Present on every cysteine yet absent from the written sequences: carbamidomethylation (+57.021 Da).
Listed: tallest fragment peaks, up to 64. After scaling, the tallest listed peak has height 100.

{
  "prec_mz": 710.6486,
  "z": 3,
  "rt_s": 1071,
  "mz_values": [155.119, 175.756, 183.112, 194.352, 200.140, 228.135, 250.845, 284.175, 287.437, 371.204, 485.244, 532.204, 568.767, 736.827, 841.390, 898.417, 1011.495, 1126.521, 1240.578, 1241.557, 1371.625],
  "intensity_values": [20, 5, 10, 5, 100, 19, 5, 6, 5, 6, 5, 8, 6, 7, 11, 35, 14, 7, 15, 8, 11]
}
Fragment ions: y2 (284.175); y3 (371.204); y4 (485.244); y7 (841.390); y8 (898.417); y9 (1011.495); y10 (1126.521); y11 (1240.578); y12 (1371.625); y13^2 (736.827); b2 (228.135); a2 (200.140)
Plausible peptides:
1. NIDSNNTMNDLGNNQNSHK | 0.99
Elemental formula: C82H132N30O35S | Precursor mass error: +2.2 ppm | Share of listed intensity explained: 77% | Cleavages seen: 11 of 18 | Measured neutral mass: 2128.924 Da | Order not fixed by the main ion series: N1-I2, D3-N6, N13-Q15, H18-K19

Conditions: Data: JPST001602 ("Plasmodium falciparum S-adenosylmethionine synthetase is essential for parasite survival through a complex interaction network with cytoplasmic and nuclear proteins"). The sample: organism: Plasmodium falciparum; strain: NF54; extract: streptavidin pull-down of biotinylated proteins; method: nanoLC-MS/MS Orbitrap Exploris 480 DDA positive mode. Proteins were subjected to digestion with trypsin. Precursors were fragmented using HCD.